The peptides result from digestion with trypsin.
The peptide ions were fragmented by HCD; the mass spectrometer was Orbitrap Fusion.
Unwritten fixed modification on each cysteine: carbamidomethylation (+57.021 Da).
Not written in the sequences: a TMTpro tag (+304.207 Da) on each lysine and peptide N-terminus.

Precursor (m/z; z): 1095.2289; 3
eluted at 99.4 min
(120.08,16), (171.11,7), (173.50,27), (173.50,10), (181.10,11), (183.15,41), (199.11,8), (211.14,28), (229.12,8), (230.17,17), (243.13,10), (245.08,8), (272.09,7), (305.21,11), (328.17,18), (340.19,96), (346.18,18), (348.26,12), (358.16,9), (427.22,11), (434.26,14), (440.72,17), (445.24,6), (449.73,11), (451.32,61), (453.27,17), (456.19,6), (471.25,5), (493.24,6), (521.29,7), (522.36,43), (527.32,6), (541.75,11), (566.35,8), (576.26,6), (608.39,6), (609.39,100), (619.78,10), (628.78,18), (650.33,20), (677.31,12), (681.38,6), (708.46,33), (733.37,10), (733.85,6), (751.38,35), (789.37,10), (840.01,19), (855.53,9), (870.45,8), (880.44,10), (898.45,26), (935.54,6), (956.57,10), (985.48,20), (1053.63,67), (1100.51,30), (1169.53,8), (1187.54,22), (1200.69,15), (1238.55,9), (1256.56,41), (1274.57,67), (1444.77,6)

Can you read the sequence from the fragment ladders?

Taking the precursor at m/z 1095.2289 with its charge of 3+, we get a neutral mass of 3282.665 Da.

We read the y series from the C-terminus, starting from water plus a proton (19.018):
y1 451.32: +432.30 = K(+304.21)
y2 522.36: +71.04 = A
y3 609.39: +87.03 = S
y4 708.46: +99.07 = V
y5 855.53: +147.07 = F
y6 956.57: +101.04 = T
y7 1053.63: +97.06 = P
y8 1200.69: +147.06 = F
y10 1444.77: +244.08 = possibly D + E, or M(+15.99) + P (order not shown)
Last y ion to whole peptide (MH+): 1838.90 = a gap, not read here

b series, read from the N-terminus, starting from a proton (1.007):
b1 434.26: +433.25 = E with the terminal +304.21
b2 521.29: +87.03 = S
b3 650.33: +129.04 = E
b4 751.38: +101.05 = T
b5 898.45: +147.07 = F
b6 985.48: +87.03 = S
b7 1100.51: +115.03 = D
b8 1187.54: +87.03 = S
b9 1274.57: +87.03 = S

Given the precursor mass, the b ion at 1274.57 and the y ion at 1444.77 break bonds that are 565.34 apart: a gap, not read here

Sequence with mass gaps: ESETFSDSS<565.34><244.08>FPTFVSAK.

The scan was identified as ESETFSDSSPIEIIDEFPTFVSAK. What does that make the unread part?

565.34: PIEII, 565.348 by calculation
244.08: DE, 244.070 by calculation
The peptide's calculated mass is 3282.668 Da.

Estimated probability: 0.99
Explained peaks: 120.08 [Imm-F] | 171.11 [int. PT-CO] | 181.10 [int. PT-H2O] | 183.15 [int. PI-CO] | 199.11 [int. PT] | 211.14 [int. PI] | 229.12 [int. ID] | 243.13 [int. IE] | 245.08 [int. DE] | 305.21 [whole tag] | 328.17 [int. FPT-H2O] | 340.19 [int. PIE] | 346.18 [int. FPT] | 358.16 [int. IDE] | 427.22 [int. SPIE] | 434.26 [b(1)] | 445.24 [int. PTFV] | 451.32 [y(1)] | 453.27 [int. PIEI] | 471.25 [int. EIID] | 493.24 [int. FPTF] | 521.29 [b(2)] | 522.36 [y(2)] | 527.32 [y(7)++] | 609.39 [y(3)] | 650.33 [b(3)] | 681.38 [int. PIEIID] | 708.46 [y(4)] | 733.37 [b(4)-H2O] | 751.38 [b(4)] | 855.53 [y(5)] | 870.45 [a(5)] | 880.44 [b(5)-H2O] | 898.45 [b(5)] | 956.57 [y(6)] | 985.48 [b(6)] | 1053.63 [y(7)] | 1100.51 [b(7)] | 1169.53 [b(8)-H2O] | 1187.54 [b(8)] | 1200.69 [y(8)] | 1256.56 [b(9)-H2O] | 1274.57 [b(9)] | 1444.77 [y(10)]